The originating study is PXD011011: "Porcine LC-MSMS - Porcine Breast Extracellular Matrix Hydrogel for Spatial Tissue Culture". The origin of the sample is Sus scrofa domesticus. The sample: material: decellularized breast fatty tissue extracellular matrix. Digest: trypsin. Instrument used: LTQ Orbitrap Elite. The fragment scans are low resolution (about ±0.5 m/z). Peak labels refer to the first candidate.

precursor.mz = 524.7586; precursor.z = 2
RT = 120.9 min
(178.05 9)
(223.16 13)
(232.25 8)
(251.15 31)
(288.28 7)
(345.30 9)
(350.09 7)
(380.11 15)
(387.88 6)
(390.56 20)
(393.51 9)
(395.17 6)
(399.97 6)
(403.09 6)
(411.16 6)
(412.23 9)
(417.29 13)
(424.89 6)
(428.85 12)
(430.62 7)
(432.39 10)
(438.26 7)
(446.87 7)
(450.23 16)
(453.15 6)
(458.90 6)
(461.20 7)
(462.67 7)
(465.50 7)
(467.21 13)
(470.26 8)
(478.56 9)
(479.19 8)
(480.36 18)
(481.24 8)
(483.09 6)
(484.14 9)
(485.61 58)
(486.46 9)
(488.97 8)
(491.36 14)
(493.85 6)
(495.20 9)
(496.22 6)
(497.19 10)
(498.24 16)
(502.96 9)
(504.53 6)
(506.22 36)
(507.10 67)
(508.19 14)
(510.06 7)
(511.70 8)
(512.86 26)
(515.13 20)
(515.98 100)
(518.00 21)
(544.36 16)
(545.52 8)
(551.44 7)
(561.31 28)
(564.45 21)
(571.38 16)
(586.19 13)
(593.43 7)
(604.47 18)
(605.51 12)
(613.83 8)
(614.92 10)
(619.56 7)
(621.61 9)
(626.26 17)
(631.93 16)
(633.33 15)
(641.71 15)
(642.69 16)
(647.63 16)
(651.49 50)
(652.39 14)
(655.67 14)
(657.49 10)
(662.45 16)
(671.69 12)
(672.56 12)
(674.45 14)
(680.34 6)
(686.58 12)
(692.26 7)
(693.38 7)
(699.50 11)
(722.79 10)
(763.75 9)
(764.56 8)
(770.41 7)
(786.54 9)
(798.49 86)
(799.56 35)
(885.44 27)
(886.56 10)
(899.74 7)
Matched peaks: 288.28 (y2+) | 417.29 (y3+) | 564.45 (y4+) | 651.49 (y5+) | 798.49 (y6+) | 885.44 (y7+) | 251.15 (b2+) | 380.11 (b3-H2O+) | 467.21 (b4-H2O+) | 223.16 (a2+) | 515.98 (prec-H2O++) | 652.39 (y5+ 13C) | 799.56 (y6+ 13C) | 886.56 (y7+ 13C)
Proposed peptide: YSFSFELR, firm
PTMs: none
Monoisotopic mass: 1047.5025 Da
Precursor error: +0.1 ppm
Share of listed intensity explained: 29%
Bonds covered: 6 of 7
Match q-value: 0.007
Precursor neutral mass: 1047.503 Da